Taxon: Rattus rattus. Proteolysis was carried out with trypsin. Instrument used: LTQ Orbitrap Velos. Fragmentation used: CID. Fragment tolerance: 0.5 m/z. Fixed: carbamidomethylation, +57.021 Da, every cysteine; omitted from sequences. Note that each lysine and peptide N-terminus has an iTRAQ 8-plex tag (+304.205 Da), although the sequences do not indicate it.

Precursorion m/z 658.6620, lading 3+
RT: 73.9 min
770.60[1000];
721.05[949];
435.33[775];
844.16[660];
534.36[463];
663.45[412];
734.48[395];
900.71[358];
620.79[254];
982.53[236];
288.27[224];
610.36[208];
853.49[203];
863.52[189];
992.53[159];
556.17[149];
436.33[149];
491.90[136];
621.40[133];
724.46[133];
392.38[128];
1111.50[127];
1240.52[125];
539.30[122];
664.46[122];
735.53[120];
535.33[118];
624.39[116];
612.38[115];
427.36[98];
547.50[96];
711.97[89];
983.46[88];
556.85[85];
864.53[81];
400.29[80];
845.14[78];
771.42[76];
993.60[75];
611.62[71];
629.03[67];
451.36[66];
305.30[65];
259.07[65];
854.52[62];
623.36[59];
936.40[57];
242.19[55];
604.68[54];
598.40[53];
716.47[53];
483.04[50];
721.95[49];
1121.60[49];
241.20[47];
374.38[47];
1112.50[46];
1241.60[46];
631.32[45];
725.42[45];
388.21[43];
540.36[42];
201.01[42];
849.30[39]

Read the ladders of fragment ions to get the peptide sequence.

Precursor m/z = 658.6620, charge = 3+, neutral mass = 1972.964 Da.

y ions: C-terminus first, starting mass water plus a proton (19.018):
y2 288.27: +269.25 = a gap that may be L/I + R (this step gives no order)
y3 435.33: +147.06 = F
y4 534.36: +99.03 = V
y5 663.45: +129.09 = E
y6 734.48: +71.03 = A
y7 863.52: +129.04 = E
y8 992.53: +129.01 = E
y9 1121.60: +129.07 = E
Delta mass, final y ion to intact peptide (MH+): 852.37 = an unread stretch

b-ion ladder, read starting at the N-terminus, from a single proton (1.007):
b1 392.38: +391.37 = S with the terminal +304.21
b2 539.30: +146.92 = F
b3 610.36: +71.06 = A
b4 724.46: +114.10 = N
b5 853.49: +129.03 = E
b6 982.53: +129.04 = E
b7 1111.50: +128.97 = E
b8 1240.52: +129.02 = E

Together the steps give SFANEEEEAEVF(269.25 Da), with each open stretch written as its mass.

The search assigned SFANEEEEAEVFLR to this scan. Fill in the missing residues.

269.25: LR, 269.185 by calculation
The peptide's calculated mass is 1972.968 Da.

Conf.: 0.99
Peak labels: y2 at 288.27, y3 at 435.33, y4 at 534.36, y5 at 663.45, y6 at 734.48, y7 at 863.52, y8 at 992.53, y9 at 1121.60, b1 at 392.38, b2 at 539.30, b3 at 610.36, b4 at 724.46, b5 at 853.49, b5^2 at 427.36, b6 at 982.53, b6^2 at 491.90, b7 at 1111.50, b7^2 at 556.17, b8 at 1240.52, b8^2 at 620.79, b10^2 at 721.05, b11^2 at 770.60, b12^2 at 844.16, b13^2 at 900.71, y6-H2O at 716.47, b7-H2O^2 at 547.50, b10-H2O^2 at 711.97, y3 iso1 at 436.33, y4 iso1 at 535.33, b2 iso1 at 540.36, y5 iso1 at 664.46, b4 iso1 at 725.42, y6 iso1 at 735.53, b5 iso1 at 854.52, y7 iso1 at 864.53, b6 iso1 at 983.46, y8 iso1 at 993.60, b7 iso1 at 1112.50, b8 iso1 at 1241.60